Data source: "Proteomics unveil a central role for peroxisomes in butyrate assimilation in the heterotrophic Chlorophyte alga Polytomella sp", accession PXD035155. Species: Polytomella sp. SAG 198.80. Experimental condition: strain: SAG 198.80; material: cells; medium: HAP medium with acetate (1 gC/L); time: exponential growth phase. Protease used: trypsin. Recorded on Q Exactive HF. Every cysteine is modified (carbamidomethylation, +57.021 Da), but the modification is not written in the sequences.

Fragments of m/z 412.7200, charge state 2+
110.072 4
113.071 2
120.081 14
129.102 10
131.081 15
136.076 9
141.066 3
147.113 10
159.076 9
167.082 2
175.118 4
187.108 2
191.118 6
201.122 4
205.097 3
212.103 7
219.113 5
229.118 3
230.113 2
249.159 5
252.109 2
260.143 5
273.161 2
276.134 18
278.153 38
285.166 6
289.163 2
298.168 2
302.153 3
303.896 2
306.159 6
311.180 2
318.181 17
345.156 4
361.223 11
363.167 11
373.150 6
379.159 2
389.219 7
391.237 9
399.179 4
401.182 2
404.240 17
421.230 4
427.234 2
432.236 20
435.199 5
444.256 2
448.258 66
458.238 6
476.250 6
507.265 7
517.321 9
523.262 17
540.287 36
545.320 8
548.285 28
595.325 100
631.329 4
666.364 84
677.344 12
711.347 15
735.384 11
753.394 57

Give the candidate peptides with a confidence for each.
ASAFGLMK (prob. 99%)

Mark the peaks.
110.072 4 n/a
113.071 2 n/a
120.081 14 F immonium
129.102 10 y1-H2O
131.081 15 a2
136.076 9 n/a
141.066 3 b2-H2O
147.113 10 y1
159.076 9 b2
167.082 2 n/a
175.118 4 n/a
187.108 2 n/a
191.118 6 int(AF-CO)
201.122 4 n/a
205.097 3 int(FG)
212.103 7 b3-H2O
219.113 5 int(AF)
229.118 3 n/a
230.113 2 b3
249.159 5 n/a
252.109 2 n/a
260.143 5 y2-H2O
273.161 2 n/a
276.134 18 int(AFG)
278.153 38 y2
285.166 6 n/a
289.163 2 n/a
298.168 2 y5++
302.153 3 int(GLM)
303.896 2 n/a
306.159 6 n/a
311.180 2 n/a
318.181 17 int(FGL)
345.156 4 n/a
361.223 11 n/a
363.167 11 int(SAFG)
373.150 6 n/a
379.159 2 n/a
389.219 7 int(AFGL)
391.237 9 y3
399.179 4 n/a
401.182 2 n/a
404.240 17 n/a
421.230 4 n/a
427.234 2 n/a
432.236 20 n/a
435.199 5 n/a
444.256 2 n/a
448.258 66 y4
458.238 6 n/a
476.250 6 n/a
507.265 7 n/a
517.321 9 n/a
523.262 17 n/a
540.287 36 n/a
545.320 8 n/a
548.285 28 n/a
595.325 100 y5
631.329 4 n/a
666.364 84 y6
677.344 12 n/a
711.347 15 n/a
735.384 11 y7-H2O
753.394 57 y7